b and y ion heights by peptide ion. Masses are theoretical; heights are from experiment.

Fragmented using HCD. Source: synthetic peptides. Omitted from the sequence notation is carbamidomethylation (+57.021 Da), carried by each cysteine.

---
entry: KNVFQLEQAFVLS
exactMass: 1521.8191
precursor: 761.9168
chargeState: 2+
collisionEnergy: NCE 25
MZ: [106.0499,219.1339,318.2024,342.2136,465.2708,489.2820,494.2665,529.7851,603.3193,617.3406,652.8535,664.3665,709.3956,730.4246,793.4091,859.4672,906.4931,987.5258,1058.5629,1205.6313,1304.6997]
abundance: [0.023,0.647,0.090,0.081,0.056,0.106,0.089,0.650,0.992,0.193,1.000,0.044,0.308,0.147,0.023,0.095,0.025,0.088,0.382,0.487,0.498]
assignment: ["y1+","y2+","y3+","b3+","y4+","b4+","b8++","b9++","b10++","b5+","b11++","y6+","b12++","b6+","y7+","b7+","y8+","b8+","b9+","b10+","b11+"]

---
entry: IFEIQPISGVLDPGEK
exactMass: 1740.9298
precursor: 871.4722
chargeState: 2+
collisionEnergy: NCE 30
MZ: [147.1128,261.1598,276.1554,333.1768,390.2024,430.2296,503.2864,545.2566,556.3033,620.3326,631.3450,658.3406,728.3978,757.4091,814.4305,841.4818,901.4625,1014.5466,1084.6038,1111.5994,1239.6580,1312.7147,1352.7421,1481.7845]
abundance: [0.013,0.345,0.005,0.011,0.658,0.659,0.141,0.087,0.039,0.012,0.080,0.056,0.022,0.017,0.102,0.012,0.161,0.044,0.012,1.000,0.111,0.009,0.058,0.022]
assignment: ["y1+","b2+","y2+","y3+","b3+","y4+","b4+","y5+","y11++","y12++","b5+","y6+","b6+","y7+","y8+","b7+","y9+","y10+","b10+","y11+","y12+","b12+","y13+","y14+"]

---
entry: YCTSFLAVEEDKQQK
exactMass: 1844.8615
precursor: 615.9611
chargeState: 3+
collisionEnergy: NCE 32
MZ: [147.1128,275.1714,324.1013,403.2299,502.2564,531.3250,537.7749,594.3170,646.3519,711.3672,761.8910,775.3945,841.9064,904.4371,1003.5055,1074.5426,1187.6266]
abundance: [0.934,0.237,0.724,0.225,0.444,0.363,0.355,0.407,0.429,0.163,0.676,0.495,0.365,1.000,0.704,0.882,0.258]
assignment: ["y1+","y2+","b2+","y3+","y8++","y4+","y9++","y10++","y5+","y12++","y13++","y6+","y14++","y7+","y8+","y9+","y10+"]

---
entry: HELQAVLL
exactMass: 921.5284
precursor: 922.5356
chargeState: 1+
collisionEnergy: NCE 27
MZ: [245.1860,267.1088,380.1928,508.2514,543.3501,579.2885,656.4341,678.3569,791.4410]
abundance: [0.013,0.244,0.167,0.253,0.025,0.541,0.030,1.000,0.624]
assignment: ["y2+","b2+","b3+","b4+","y5+","b5+","y6+","b6+","b7+"]

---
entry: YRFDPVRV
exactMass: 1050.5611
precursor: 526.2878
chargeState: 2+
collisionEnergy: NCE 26
MZ: [118.0863,274.1874,320.1717,340.1635,444.7561,467.2401,467.7483,470.3085,582.2671,585.3355,679.3198,732.4039,778.3882]
abundance: [0.016,0.005,0.032,0.007,0.008,0.014,0.092,1.000,0.964,0.017,0.014,0.071,0.042]
assignment: ["y1+","y2+","b2+","b5++","y7++","b3+","b7++","y4+","b4+","y5+","b5+","y6+","b6+"]

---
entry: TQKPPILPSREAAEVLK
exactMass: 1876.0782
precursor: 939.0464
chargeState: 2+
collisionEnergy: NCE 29
MZ: [147.1128,230.1135,260.1969,359.2653,711.9194,759.9174,760.4457,809.4516,824.4932,865.9936,1099.6106,1212.6947,1422.8315,1519.8843]
abundance: [0.051,0.203,0.056,0.036,0.042,0.081,1.000,0.133,0.220,0.213,0.151,0.046,0.121,0.457]
assignment: ["y1+","b2+","y2+","y3+","y13++","b14++","y14++","b15++","y15++","b16++","y10+","y11+","y13+","y14+"]

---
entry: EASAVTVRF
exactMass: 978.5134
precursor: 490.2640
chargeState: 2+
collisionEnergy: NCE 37
MZ: [166.0863,201.0870,288.1190,311.1896,322.1874,421.2558,522.3035,621.3719,692.4090,779.4410,850.4781]
abundance: [0.204,0.118,0.029,0.010,0.085,0.143,1.000,0.698,0.314,0.552,0.060]
assignment: ["y1+","b2+","b3+","y5++","y2+","y3+","y4+","y5+","y6+","y7+","y8+"]

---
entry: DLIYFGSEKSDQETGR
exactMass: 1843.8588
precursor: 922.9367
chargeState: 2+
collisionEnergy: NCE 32
MZ: [175.1190,229.1183,232.1404,342.2024,460.7253,462.2307,505.2657,525.2465,568.7626,590.2892,597.2733,652.3341,670.8075,705.3162,752.3392,792.3483,808.8812,865.4232,920.4432,1049.4858,1136.5178,1140.5571,1193.5393,1255.5841,1340.6077,1503.6710,1616.7551]
abundance: [0.059,0.876,0.062,0.941,0.030,0.057,0.172,0.022,0.058,0.491,0.236,0.037,0.458,0.183,0.727,0.357,0.239,0.085,0.327,0.182,0.250,0.024,1.000,0.059,0.779,0.517,0.036]
assignment: ["y1+","b2+","y2+","b3+","y8++","y4+","b4+","y9++","y10++","y5+","y11++","b5+","y12++","y6+","y13++","y7+","y14++","y15++","y8+","y9+","y10+","b10+","y11+","b11+","y12+","y13+","y14+"]

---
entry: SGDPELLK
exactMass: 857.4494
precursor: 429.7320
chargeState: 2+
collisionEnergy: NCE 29
MZ: [145.0608,147.1128,260.0877,260.1969,300.1918,357.7053,373.2809,502.3235,599.3763,712.3512,714.4033,771.4247]
abundance: [0.401,0.163,0.432,0.084,0.239,0.058,0.081,0.047,1.000,0.018,0.217,0.192]
assignment: ["b2+","y1+","b3+","y2+","y5++","y6++","y3+","y4+","y5+","b7+","y6+","y7+"]

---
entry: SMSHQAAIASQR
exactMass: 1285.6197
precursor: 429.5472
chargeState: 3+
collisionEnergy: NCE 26
MZ: [175.1190,195.6084,219.0798,231.1270,286.1183,287.6690,303.1775,321.6368,357.1554,390.2096,413.6974,443.1707,461.2467,491.2649,534.7809,571.2293,574.3307,600.3011,642.2664,645.3679,713.3035,716.4050,826.3876,844.4636,897.4247]
abundance: [0.070,0.014,0.037,0.049,0.021,0.031,0.056,0.042,0.082,0.449,0.012,0.024,1.000,0.034,0.242,0.051,0.377,0.043,0.187,0.101,0.554,0.088,0.079,0.109,0.007]
assignment: ["y1+","y3++","b2+","y4++","b5++","y5++","y2+","b6++","b7++","y3+","b8++","b4+","y4+","y9++","y10++","b5+","y5+","y11++","b6+","y6+","b7+","y7+","b8+","y8+","b9+"]

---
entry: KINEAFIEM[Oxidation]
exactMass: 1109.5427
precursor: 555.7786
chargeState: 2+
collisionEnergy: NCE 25
MZ: [166.0532,295.0958,356.2292,408.1799,485.2718,555.2483,556.3090,626.2854,703.3774,816.4614,869.3710,945.5040]
abundance: [1.000,0.494,0.026,0.159,0.060,0.362,0.371,0.042,0.414,0.834,0.017,0.777]
assignment: ["y1+","y2+","b3+","y3+","b4+","y4+","b5+","y5+","b6+","b7+","y7+","b8+"]

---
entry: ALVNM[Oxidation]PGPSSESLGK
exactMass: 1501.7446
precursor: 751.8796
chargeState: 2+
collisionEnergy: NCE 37
MZ: [147.1128,185.1284,204.1343,284.1969,317.2183,398.2398,402.7085,404.2504,479.7456,533.2930,545.2752,553.2634,610.2848,620.3250,707.3570,804.4098,861.4312,958.4840,1105.5194,1219.5624,1318.6307]
abundance: [0.068,0.440,0.246,0.105,0.072,0.103,0.032,0.152,0.078,0.061,0.058,0.027,0.007,0.097,0.034,0.279,0.196,1.000,0.041,0.028,0.007]
assignment: ["y1+","b2+","y2+","b3+","y3+","b4+","y8++","y4+","y10++","y5+","b5+","y11++","y12++","y6+","y7+","y8+","y9+","y10+","y11+","y12+","y13+"]

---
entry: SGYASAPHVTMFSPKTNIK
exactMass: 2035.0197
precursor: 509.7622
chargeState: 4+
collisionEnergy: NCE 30
MZ: [145.0608,147.1128,260.1969,308.1241,350.7213,394.2372,468.2552,500.6061,524.2852,533.2917,553.2958,576.9749,583.8156,631.3293,633.3497,700.4352,701.8792,750.4056,785.9241,787.4672,829.4402,864.9587,934.5356,1166.6238]
abundance: [0.294,0.378,0.076,0.174,0.179,0.056,0.192,0.797,0.141,0.060,0.409,1.000,0.084,0.206,0.190,0.193,0.131,0.647,0.140,0.122,0.219,0.260,0.076,0.060]
assignment: ["b2+","y1+","y2+","b3+","y6++","y7++","y12+++","y13+++","y14+++","y9++","y15+++","y16+++","y10++","y17+++","y11++","y6+","y12++","y13++","y14++","y7+","y15++","y16++","y8+","y10+"]

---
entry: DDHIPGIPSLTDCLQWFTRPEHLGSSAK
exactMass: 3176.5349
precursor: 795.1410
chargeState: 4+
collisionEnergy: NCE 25
MZ: [147.1128,225.1214,318.1428,368.1201,374.6848,423.2112,449.2354,466.7273,481.2041,523.2693,573.7931,591.8149,635.2784,639.6527,665.3491,677.9950,699.3784,711.3219,711.6776,748.3624,749.3723,758.3888,767.8640,810.7339,822.4181,828.4210,848.4285,878.9601,899.7866,924.9329,925.4738,932.4472,937.4813,958.9754,1016.4889,1021.5099,1045.5312,1067.0127,1123.5548,1167.0708,1215.5972]
abundance: [0.049,0.023,0.022,0.476,0.024,0.038,0.031,0.053,0.792,0.039,0.054,0.057,0.232,0.027,0.136,0.051,0.026,0.048,0.114,0.757,0.349,0.329,0.027,1.000,0.323,0.121,0.027,0.229,0.295,0.028,0.079,0.152,0.036,0.281,0.417,0.033,0.077,0.515,0.126,0.139,0.233]
assignment: ["y1+","y5++","b6++","b3+","b7++","b8++","y5+","b9++","b4+","b10++","b11++","y11++","b6+","y16+++","y12++","y17+++","y7+","b13++","y18+++","b7+","y19+++","y13++","b14++","y21+++","y14++","y8+","y22+++","y15++","y24+++","b16++","y9+","b9+","y25+++","y16++","y17++","y27+++","b10+","y18++","y19++","y20++","y21++"]